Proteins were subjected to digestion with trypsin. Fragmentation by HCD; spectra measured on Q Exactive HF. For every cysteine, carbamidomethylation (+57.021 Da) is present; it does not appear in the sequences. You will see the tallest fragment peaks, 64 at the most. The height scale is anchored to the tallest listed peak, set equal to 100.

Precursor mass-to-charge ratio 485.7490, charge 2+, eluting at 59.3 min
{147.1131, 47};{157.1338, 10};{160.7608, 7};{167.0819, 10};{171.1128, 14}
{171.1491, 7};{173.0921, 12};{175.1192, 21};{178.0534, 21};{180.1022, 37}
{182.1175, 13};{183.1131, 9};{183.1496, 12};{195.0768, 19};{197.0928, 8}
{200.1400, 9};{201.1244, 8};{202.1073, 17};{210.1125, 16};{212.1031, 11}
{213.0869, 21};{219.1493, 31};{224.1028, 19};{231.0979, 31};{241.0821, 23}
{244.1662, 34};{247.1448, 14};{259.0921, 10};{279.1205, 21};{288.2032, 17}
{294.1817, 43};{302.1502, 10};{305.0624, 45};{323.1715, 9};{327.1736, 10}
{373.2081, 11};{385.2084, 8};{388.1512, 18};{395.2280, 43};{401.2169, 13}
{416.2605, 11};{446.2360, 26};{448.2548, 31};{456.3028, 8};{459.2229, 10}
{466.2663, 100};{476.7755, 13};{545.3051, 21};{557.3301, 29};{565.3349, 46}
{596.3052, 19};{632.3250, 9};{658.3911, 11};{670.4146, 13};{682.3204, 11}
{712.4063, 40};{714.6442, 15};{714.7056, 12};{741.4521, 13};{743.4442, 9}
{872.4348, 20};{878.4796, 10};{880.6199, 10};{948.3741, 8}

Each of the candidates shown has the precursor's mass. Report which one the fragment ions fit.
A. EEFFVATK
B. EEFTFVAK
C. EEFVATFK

C, i.e. EEFVATFK. Matched b and y ions stand at 4 for A, 4 for B and 7 for C.

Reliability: near certain, 99%
Matched peaks: 147.1131 [y1], 294.1817 [y2], 395.2280 [y3], 466.2663 [y4], 565.3349 [y5], 712.4063 [y6], 259.0921 [b2], 448.2548 [y4-H2O], 241.0821 [b2-H2O], 388.1512 [b3-H2O], 231.0979 [a2]